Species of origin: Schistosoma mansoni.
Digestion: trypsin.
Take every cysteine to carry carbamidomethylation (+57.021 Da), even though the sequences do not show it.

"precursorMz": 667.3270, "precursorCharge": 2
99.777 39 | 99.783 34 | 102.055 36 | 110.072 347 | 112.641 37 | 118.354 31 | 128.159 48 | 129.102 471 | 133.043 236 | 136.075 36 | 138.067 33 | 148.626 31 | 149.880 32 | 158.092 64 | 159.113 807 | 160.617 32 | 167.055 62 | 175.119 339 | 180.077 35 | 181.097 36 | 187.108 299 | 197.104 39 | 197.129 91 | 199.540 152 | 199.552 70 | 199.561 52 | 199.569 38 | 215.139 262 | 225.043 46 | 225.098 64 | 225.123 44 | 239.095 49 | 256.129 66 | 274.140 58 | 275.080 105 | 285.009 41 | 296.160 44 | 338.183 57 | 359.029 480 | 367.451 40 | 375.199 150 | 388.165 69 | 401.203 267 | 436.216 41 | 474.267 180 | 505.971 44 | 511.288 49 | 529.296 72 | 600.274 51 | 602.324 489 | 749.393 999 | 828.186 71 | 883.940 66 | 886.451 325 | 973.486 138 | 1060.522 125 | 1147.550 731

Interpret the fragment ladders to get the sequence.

The precursor ion (m/z 667.3270, charge 2+) has a neutral mass of 1332.639 Da.

From a start of water plus a proton (19.018), the y ions read from the C-terminal end:
y1 175.119: +156.101 = R
y3 375.199: +200.080 = possibly A + E
y4 474.267: +99.068 = V
y5 602.324: +128.057 = Q
y6 749.393: +147.069 = F
y7 886.451: +137.058 = H
y8 973.486: +87.035 = S
y9 1060.522: +87.036 = S
y10 1147.550: +87.028 = S
Subtracting the last y ion from MH+: 186.10 = possibly W, or S + V

b fragments, read from the N-terminus, starting with one proton (1.007):
b2 187.108: +186.101 = possibly S + V
b3 274.140: +87.032 = S

Combined: [186.101 Da]SSSHFQV[200.080 Da]R. These steps give only the mass of each gap.

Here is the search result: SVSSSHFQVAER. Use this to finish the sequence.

186.101: SV, 186.100 by calculation
200.080: AE, 200.080 by calculation
Peptide mass: 1332.642 Da (calculated).

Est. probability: 0.99
Ions assigned: {"y1": 175.119, "y3": 375.199, "y4": 474.267, "y5": 602.324, "y6": 749.393, "y7": 886.451, "y8": 973.486, "y9": 1060.522, "y10": 1147.550, "b2": 187.108, "b3": 274.140, "y1-17": 158.092, "b3-18": 256.129, "a2": 159.113, "int SH-28": 197.104, "int SH": 225.098, "imm(E)": 102.055, "imm(H)": 110.072}